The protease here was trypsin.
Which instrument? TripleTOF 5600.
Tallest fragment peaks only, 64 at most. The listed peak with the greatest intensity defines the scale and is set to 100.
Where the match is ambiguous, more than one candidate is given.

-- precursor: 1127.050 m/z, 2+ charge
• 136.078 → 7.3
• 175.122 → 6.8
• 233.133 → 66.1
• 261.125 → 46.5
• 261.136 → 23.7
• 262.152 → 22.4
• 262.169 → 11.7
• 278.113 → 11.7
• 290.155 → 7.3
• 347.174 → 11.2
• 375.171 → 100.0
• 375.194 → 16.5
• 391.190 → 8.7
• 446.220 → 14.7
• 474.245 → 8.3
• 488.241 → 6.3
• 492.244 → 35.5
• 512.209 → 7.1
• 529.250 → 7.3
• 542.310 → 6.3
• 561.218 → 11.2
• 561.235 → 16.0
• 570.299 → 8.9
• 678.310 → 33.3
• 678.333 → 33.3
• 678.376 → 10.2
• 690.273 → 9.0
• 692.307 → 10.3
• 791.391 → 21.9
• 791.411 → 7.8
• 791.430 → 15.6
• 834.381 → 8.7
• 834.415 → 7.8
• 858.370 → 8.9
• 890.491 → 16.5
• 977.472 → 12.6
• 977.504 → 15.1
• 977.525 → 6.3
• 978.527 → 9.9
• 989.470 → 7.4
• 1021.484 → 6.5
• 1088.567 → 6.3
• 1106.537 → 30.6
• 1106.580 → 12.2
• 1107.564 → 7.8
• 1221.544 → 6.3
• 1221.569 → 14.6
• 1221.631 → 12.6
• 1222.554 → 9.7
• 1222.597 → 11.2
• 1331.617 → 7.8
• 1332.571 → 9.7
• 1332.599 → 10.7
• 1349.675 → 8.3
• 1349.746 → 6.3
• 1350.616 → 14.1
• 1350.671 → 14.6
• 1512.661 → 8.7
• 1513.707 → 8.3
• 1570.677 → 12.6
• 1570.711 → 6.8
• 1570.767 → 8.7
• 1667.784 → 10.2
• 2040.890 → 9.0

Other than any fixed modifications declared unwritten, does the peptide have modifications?
No modifications to list.

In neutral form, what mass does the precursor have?
The calculation (m/z − 1.00728) × 2 returns 2252.085 Da.

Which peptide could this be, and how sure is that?
LVPYNPGYQDESVLWTESR [very strong]

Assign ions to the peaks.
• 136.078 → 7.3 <Y immonium>
• 175.122 → 6.8 <y(1)>
• 233.133 → 66.1 <?>
• 261.125 → 46.5 <?>
• 261.136 → 23.7 <?>
• 262.152 → 22.4 <y(2)>
• 262.169 → 11.7 <?>
• 278.113 → 11.7 <?>
• 290.155 → 7.3 <?>
• 347.174 → 11.2 <?>
• 375.171 → 100.0 <PYN internal>
• 375.194 → 16.5 <?>
• 391.190 → 8.7 <y(3)>
• 446.220 → 14.7 <?>
• 474.245 → 8.3 <y(4)-H2O>
• 488.241 → 6.3 <?>
• 492.244 → 35.5 <y(4)>
• 512.209 → 7.1 <?>
• 529.250 → 7.3 <?>
• 542.310 → 6.3 <?>
• 561.218 → 11.2 <?>
• 561.235 → 16.0 <PGYQD internal>
• 570.299 → 8.9 <b(5)-NH3>
• 678.310 → 33.3 <y(5)>
• 678.333 → 33.3 <?>
• 678.376 → 10.2 <?>
• 690.273 → 9.0 <PGYQDE internal>
• 692.307 → 10.3 <PYNPGY internal>
• 791.391 → 21.9 <?>
• 791.411 → 7.8 <y(6)>
• 791.430 → 15.6 <?>
• 834.381 → 8.7 <?>
• 834.415 → 7.8 <?>
• 858.370 → 8.9 <?>
• 890.491 → 16.5 <y(7)>
• 977.472 → 12.6 <?>
• 977.504 → 15.1 <y(8)>
• 977.525 → 6.3 <?>
• 978.527 → 9.9 <?>
• 989.470 → 7.4 <?>
• 1021.484 → 6.5 <?>
• 1088.567 → 6.3 <y(9)-H2O>
• 1106.537 → 30.6 <y(9)>
• 1106.580 → 12.2 <?>
• 1107.564 → 7.8 <?>
• 1221.544 → 6.3 <?>
• 1221.569 → 14.6 <y(10)>
• 1221.631 → 12.6 <?>
• 1222.554 → 9.7 <y(10) iso1>
• 1222.597 → 11.2 <?>
• 1331.617 → 7.8 <y(11)-H2O>
• 1332.571 → 9.7 <?>
• 1332.599 → 10.7 <y(11)-NH3>
• 1349.675 → 8.3 <y(11)>
• 1349.746 → 6.3 <?>
• 1350.616 → 14.1 <?>
• 1350.671 → 14.6 <?>
• 1512.661 → 8.7 <y(12)>
• 1513.707 → 8.3 <?>
• 1570.677 → 12.6 <?>
• 1570.711 → 6.8 <?>
• 1570.767 → 8.7 <?>
• 1667.784 → 10.2 <?>
• 2040.890 → 9.0 <y(17)>